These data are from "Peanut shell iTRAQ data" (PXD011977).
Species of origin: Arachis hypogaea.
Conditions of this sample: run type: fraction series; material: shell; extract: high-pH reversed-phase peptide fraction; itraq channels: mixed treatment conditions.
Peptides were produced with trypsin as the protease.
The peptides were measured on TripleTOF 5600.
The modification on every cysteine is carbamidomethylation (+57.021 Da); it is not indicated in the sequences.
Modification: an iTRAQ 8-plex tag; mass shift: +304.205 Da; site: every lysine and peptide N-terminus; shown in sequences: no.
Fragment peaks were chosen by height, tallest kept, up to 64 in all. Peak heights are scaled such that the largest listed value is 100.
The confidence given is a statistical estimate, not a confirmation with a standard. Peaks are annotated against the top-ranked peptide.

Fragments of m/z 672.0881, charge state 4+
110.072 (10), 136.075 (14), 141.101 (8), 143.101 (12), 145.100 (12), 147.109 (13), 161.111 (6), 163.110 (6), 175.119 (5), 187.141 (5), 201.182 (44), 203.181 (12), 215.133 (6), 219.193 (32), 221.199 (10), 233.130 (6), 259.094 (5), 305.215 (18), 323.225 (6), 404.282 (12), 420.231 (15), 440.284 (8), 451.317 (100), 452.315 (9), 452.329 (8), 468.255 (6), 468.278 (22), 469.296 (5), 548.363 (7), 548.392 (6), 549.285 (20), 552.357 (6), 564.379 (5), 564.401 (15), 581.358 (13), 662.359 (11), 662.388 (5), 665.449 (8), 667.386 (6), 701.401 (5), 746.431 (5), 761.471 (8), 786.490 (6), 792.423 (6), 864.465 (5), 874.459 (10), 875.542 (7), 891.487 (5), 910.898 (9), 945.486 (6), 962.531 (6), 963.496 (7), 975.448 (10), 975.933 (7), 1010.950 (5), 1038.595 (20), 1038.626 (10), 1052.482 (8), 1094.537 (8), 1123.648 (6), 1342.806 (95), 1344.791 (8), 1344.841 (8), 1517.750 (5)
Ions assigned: 451.317 -> y1, 564.401 -> y2, 665.449 -> y3, 420.231 -> b1, 549.285 -> b2, 662.359 -> b3, 963.496 -> b6, 1094.537 -> b7, 1517.750 -> b11, 910.898 -> b14++, 975.448 -> b15++, 1010.950 -> b16++, 962.531 -> y6-H2O, 874.459 -> b5-H2O, 945.486 -> b6-H2O, 1052.482 -> b17-H2O++, 110.072 -> H immonium, 305.215 -> whole tag
Plausible peptides:
* DELETAMTQHGMGDEATIK | secure, 99%
Modifications: only the fixed ones
Chemical formula: C98[13C]14H185N29[15N]2O40S2
Theoretical neutral mass: 2684.3247 Da
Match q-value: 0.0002
Order not fixed by the main ion series: E4-A6, T8-G11, M12-D14